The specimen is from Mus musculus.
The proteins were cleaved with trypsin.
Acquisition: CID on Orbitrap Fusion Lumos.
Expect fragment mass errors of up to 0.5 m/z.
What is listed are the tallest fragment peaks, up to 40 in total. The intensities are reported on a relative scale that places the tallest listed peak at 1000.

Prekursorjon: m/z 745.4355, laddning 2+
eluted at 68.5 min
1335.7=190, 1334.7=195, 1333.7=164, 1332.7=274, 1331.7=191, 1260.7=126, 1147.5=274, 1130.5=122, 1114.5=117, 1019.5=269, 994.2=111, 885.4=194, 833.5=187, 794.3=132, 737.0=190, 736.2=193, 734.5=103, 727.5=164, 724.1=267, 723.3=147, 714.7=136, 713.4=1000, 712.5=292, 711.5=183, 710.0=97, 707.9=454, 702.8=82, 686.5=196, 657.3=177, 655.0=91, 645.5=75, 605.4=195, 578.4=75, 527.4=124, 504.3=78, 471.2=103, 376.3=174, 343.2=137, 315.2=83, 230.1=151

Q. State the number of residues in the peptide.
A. Number of residues: 9.

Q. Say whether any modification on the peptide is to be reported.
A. Yes. Modification entry: a TMT 6/10/11-plex tag on the N-terminus and a TMT 6/10/11-plex tag on K9.

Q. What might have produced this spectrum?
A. (+229.16)-IQGEVETQK(+229.16)
Probability: 99%

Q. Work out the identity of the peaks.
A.
1147.5 y8
1019.5 y7
605.4 y3
885.4 b6
833.5 y5
657.3 b4
376.3 y1
343.2 b1
1130.5 y8-17
1114.5 b8
734.5 y4
471.2 b2
315.2 a1
504.3 y2

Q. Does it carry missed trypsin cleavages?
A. Missed cleavages: none.

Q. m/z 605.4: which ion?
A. That peak, m/z 605.4, is y3: the last 3 residues (TQK), charge 1+.

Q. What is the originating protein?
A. Nuclear envelope integral membrane protein 1 (Nemp1, Q6ZQE4), residues 347 to 355.